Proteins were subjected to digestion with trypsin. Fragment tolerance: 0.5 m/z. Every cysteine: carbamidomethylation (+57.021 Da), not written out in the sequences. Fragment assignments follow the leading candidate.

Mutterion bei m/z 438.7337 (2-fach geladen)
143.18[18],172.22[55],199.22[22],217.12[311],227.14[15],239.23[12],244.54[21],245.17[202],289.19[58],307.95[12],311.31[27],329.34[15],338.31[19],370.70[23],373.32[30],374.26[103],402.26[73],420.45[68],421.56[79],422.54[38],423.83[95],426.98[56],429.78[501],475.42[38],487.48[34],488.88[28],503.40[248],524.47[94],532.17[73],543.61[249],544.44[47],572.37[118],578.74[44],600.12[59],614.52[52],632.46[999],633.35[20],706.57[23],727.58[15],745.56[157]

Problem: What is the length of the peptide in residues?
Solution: 7 residues in total.

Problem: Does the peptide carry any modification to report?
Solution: None to report.

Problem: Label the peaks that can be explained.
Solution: 289.19 = y2, 402.26 = y3, 503.40 = y4, 632.46 = y5, 745.56 = y6, 373.32 = y6^2, 245.17 = b2, 374.26 = b3, 475.42 = b4, 614.52 = y5-18, 217.12 = a2, 429.78 = p-18^2, 633.35 = y5+i

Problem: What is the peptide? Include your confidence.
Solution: MLETLNR, confident, 98%

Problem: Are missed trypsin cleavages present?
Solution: No site was missed.

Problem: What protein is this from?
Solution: Aspartate-semialdehyde dehydrogenase (asd, A0A0H3KGC8), residues 17 to 23.